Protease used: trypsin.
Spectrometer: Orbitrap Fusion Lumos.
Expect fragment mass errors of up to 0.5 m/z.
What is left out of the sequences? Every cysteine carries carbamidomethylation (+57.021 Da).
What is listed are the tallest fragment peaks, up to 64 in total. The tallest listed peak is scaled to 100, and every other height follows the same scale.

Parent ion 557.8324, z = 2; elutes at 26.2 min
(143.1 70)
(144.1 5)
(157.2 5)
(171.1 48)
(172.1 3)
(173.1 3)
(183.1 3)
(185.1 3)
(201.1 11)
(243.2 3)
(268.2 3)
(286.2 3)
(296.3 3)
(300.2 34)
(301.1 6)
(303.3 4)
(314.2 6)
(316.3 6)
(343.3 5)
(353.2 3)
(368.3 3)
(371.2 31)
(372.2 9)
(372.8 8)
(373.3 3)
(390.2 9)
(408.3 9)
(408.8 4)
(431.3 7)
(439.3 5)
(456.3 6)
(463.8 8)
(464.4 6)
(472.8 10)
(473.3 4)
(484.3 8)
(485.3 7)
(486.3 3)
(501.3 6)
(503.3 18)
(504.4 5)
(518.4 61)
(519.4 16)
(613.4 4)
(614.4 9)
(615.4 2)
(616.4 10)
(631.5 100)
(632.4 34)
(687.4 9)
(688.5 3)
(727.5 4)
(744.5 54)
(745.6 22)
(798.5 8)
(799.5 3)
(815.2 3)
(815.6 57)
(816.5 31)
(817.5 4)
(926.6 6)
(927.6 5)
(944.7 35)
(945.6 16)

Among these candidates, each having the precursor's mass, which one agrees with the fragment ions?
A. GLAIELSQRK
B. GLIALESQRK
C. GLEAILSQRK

Final answer: C, GLEAILSQRK. Matched b and y ions: 9 for A, 7 for B and 15 for C.

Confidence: 99%
Peak labels: [(143.1, "a2"), (171.1, "b2"), (286.2, "y2-NH3"), (300.2, "b3"), (303.3, "y2"), (316.3, "y5++"), (343.3, "a4"), (353.2, "b4-H2O"), (371.2, "b4"), (372.2, "b4 M+1"), (372.8, "y6++"), (408.3, "y7++"), (431.3, "y3"), (456.3, "a5"), (463.8, "y8-H2O++"), (472.8, "y8++"), (484.3, "b5"), (501.3, "y4-NH3"), (518.4, "y4"), (519.4, "y4 M+1"), (613.4, "y5-H2O"), (614.4, "y5-NH3"), (615.4, "y5-NH3 M+1"), (631.5, "y5"), (632.4, "y5 M+1"), (727.5, "y6-NH3"), (744.5, "y6"), (745.6, "y6 M+1"), (798.5, "y7-NH3"), (799.5, "y7-NH3 M+1"), (815.6, "y7"), (816.5, "y7 M+1"), (926.6, "y8-H2O"), (944.7, "y8"), (945.6, "y8 M+1")]